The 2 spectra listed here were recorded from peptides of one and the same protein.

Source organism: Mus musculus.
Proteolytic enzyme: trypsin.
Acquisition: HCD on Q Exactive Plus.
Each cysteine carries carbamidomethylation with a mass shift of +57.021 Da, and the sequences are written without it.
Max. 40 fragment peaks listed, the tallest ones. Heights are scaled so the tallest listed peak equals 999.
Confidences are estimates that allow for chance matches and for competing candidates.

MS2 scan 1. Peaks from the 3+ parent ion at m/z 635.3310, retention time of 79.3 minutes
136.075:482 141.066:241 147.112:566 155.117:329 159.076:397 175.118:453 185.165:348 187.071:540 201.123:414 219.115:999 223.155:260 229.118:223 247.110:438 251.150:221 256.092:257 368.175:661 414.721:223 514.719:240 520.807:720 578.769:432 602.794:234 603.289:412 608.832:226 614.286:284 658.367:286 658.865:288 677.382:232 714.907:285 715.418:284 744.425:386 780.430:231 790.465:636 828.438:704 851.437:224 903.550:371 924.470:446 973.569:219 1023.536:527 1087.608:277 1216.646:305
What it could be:
1. GESAMLVENTKEEVIVR 99%
Labelled peaks: y1 = 175.118, y6 = 744.425, y8 = 973.569, y9 = 1087.608, y10 = 1216.646, y10++ = 608.832, y11++ = 658.367, y12++ = 714.907, y13++ = 780.430, b2 = 187.071, b3-H2O = 256.092, a2 = 159.076, y11++ iso1 = 658.865

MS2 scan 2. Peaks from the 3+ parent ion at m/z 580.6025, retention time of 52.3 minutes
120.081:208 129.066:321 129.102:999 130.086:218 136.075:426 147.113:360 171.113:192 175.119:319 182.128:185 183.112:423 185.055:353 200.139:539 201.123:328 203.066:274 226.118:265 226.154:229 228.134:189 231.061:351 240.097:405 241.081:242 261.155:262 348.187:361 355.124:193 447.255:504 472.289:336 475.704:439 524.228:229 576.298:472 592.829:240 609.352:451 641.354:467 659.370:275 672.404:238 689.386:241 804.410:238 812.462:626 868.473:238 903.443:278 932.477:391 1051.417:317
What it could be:
1. DDSPKEYTDLEVSNK 99%
Labelled peaks: y1 = 147.113, y2 = 261.155, y3 = 348.187, y4 = 447.255, y5 = 576.298, y6 = 689.386, y7 = 804.410, b2 = 231.061, b9 = 1051.417, y1-H2O = 129.102, y1-NH3 = 130.086, a2 = 203.066, imm Y = 136.075

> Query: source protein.
Reticulon-4 (Rtn4, Q99P72).

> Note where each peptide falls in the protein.
GESAMLVENTKEEVIVR (294-310), DDSPKEYTDLEVSNK (855-869).

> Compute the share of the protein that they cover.
Coverage = 32/1162 residues = 3%.